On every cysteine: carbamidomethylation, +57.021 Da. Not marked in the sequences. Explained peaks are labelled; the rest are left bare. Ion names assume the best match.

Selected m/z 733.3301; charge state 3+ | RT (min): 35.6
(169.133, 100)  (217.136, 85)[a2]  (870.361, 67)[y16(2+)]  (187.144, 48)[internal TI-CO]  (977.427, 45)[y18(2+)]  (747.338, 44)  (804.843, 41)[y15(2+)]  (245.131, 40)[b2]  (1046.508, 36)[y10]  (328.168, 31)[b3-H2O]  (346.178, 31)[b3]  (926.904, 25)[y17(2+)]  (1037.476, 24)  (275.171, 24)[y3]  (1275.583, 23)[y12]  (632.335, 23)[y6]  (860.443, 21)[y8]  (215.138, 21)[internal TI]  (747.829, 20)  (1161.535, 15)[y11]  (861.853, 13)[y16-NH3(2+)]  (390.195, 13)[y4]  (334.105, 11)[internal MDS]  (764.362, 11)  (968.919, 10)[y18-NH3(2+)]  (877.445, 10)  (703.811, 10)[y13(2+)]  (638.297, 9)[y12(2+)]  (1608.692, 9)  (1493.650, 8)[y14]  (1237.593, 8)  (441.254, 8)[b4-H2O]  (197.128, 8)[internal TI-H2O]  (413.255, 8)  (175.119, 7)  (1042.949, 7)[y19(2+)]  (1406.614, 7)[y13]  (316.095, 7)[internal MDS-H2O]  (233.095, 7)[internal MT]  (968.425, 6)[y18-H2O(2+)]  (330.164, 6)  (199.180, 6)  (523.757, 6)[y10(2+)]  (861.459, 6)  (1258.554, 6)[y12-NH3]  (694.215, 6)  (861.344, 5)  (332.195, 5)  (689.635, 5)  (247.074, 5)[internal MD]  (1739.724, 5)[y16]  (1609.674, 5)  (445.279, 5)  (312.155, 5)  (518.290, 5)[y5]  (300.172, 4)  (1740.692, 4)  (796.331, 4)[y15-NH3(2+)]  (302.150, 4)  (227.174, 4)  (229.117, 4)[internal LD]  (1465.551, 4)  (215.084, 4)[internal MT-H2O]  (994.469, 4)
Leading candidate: LMTIMDSMNDGELDNKDGAK [secure]
Mods: none
Chemical formula: C88H148N24O35S3
Calculated mass: 2196.9701 Da
Intensity explained: 70%
Bond coverage: 15 of 19
Source protein: Signal recognition particle 54 kDa protein (NEZAVI_LOCUS11415, A0A9P0HIP5)
Measured neutral mass: 2196.968 Da

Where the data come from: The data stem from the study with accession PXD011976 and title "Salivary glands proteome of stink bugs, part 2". The biological material was derived from Nezara viridula. Salivary gland proteomes of two phytophagous stink bugs, the invasive brown marmorated stink bug and the native southern green stink bug, were characterised by LC-MS/MS to compare salivary protein functions relevant to plant-insect interactions. This part of the dataset holds the southern green stink bug sample. Conditions of this sample: material: salivary glands; sex and stage: mature female; extract: soluble protein extract, trypsin digest. The proteins were cleaved with trypsin. The instrument used was Q Exactive Plus.